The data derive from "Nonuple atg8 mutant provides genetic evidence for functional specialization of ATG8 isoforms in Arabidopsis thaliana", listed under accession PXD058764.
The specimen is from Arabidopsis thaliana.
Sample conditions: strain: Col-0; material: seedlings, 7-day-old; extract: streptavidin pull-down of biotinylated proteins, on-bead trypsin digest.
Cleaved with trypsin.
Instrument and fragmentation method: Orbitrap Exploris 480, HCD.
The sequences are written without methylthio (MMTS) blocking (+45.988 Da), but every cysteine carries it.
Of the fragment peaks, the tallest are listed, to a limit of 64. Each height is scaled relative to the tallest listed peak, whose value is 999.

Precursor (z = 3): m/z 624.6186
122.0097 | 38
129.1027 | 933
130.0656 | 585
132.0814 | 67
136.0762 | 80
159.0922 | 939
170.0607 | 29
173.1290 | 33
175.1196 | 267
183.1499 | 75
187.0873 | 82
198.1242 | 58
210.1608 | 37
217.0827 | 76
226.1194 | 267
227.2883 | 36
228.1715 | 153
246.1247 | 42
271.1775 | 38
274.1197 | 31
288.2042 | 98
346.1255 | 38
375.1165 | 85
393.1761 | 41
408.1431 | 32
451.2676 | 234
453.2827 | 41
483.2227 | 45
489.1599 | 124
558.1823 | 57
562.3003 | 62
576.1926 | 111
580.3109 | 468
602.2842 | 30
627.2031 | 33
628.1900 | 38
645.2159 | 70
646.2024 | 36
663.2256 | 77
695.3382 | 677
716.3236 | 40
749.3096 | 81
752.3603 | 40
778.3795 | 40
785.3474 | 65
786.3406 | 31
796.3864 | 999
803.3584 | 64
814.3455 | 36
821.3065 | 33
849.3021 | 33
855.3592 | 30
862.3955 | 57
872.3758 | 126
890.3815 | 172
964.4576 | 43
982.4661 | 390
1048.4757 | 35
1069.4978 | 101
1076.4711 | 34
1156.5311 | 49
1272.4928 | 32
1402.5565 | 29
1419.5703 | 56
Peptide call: KVPQCNSSWTDEYIR
Estimated probability: 99%
Modified residues: only the fixed ones; Molecular formula: C80H122N22O26S2; Calculated mass: 1870.8342 Da; Precursor mass error: -0.1 ppm; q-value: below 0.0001; Residues whose order the peaks leave open: P3-Q4
Peak annotations:
175.12 → y_1
288.20 → y_2
451.27 → y_3
580.31 → y_4
695.34 → y_5
796.39 → y_6
982.47 → y_7
1069.50 → y_8
1156.53 → y_9
1419.57 → y_11
872.38 → y_14^2+
228.17 → b_2
453.28 → b_4
602.28 → b_5
716.32 → b_6
803.36 → b_7
890.38 → b_8
1076.47 → b_9
271.18 → y_2-NH3
562.30 → y_4-H2O
778.38 → y_6-H2O
964.46 → y_7-H2O
483.22 → y_7-NH3^2+
1402.56 → y_11-NH3
210.16 → b_2-H2O
785.35 → b_7-H2O
393.18 → b_7-H2O^2+
862.40 → a_8
1048.48 → a_9
198.12 → PQ-CO internal
217.08 → TD internal
226.12 → PQ internal
246.12 → SW-CO internal
274.12 → SW internal
346.13 → TDE internal
375.12 → PQC internal
408.14 → DEY internal
489.16 → PQCN internal
576.19 → PQCNS internal
663.23 → PQCNSS internal
136.08 → imm(Y)
159.09 → imm(W)